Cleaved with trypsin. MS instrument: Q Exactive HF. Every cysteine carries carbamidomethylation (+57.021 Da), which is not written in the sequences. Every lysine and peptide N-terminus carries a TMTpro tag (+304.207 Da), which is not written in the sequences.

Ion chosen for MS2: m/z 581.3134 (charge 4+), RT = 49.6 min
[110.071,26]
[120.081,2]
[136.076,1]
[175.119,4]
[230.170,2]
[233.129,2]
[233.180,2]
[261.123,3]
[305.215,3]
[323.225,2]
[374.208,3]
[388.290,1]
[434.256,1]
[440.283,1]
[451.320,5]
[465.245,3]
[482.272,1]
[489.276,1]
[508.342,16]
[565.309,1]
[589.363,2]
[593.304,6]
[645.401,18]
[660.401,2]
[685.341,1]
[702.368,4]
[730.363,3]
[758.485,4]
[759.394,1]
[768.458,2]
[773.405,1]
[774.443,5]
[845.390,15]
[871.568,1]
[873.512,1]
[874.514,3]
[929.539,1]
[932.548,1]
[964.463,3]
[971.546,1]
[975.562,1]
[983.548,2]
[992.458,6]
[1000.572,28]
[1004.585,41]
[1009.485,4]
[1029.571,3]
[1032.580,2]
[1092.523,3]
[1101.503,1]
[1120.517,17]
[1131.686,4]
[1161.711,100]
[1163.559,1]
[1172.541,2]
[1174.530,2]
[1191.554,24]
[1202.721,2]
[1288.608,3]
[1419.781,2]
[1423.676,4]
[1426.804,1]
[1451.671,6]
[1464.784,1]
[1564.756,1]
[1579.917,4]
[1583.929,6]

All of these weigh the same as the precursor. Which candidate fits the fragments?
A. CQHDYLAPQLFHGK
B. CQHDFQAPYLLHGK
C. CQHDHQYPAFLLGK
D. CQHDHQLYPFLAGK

Option B. Matched b and y ions per candidate: 7 for A, 17 for B, 6 for C and 6 for D.

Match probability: 0.99
Peak identities: y1 451.320; y2 508.342; y3 645.401; y4 758.485; y5 871.568; y7 1131.686; y8 1202.721; b1 465.245; b2 593.304; b3 730.363; b4 845.390; b5 992.458; b6 1120.517; b7 1191.554; b8 1288.608; b9 1451.671; b10 1564.756; b7-NH3 1174.530; a2 565.309; a3 702.368; a5 964.463; a6 1092.523; a7 1163.559; a9 1423.676; internal-PY-CO 233.129; internal-PY 261.123; internal-PYL 374.208; Imm-H 110.071; Imm-F 120.081; Imm-Y 136.076; cleaved tag 305.215